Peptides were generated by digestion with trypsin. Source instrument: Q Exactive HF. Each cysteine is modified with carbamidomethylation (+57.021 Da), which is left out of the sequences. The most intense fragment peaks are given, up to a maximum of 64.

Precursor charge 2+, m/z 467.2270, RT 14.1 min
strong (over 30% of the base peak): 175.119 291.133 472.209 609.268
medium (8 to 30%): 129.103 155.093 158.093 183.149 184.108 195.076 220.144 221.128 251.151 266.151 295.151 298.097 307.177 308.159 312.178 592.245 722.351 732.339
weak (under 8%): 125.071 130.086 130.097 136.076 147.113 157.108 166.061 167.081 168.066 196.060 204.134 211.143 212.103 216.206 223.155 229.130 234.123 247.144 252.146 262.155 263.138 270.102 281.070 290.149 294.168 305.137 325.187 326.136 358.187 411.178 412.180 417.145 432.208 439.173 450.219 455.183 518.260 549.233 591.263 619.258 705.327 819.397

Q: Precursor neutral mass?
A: By the relation M = (m/z − 1.00728) × 2, M is 932.439 Da.

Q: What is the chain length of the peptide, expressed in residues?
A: Residue count: 7.

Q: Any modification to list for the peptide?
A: No, none.

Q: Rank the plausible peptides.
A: NPLHCHR
Assignment confidence: high, 99%

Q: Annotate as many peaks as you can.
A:
y1-18	157.108
y1-17	158.093
y1	175.119
int(PL-28)	183.149
a2	184.108
b2-17	195.076
int(PL)	211.143
b2	212.103
int(LH-28)	223.155
int(LH)	251.151
int(HC-28)	270.102
y2-18	294.168
y2-17	295.151
int(HC)	298.097
y4^2	305.137
b3-18	307.177
b3-17	308.159
y2	312.178
b3	325.187
int(LHC)	411.178
y3-17	455.183
y3	472.209
y4-17	592.245
y4	609.268
y5-17	705.327
y5	722.351
y6	819.397

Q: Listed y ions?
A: y1, y2, y3, y4, y5 and y6.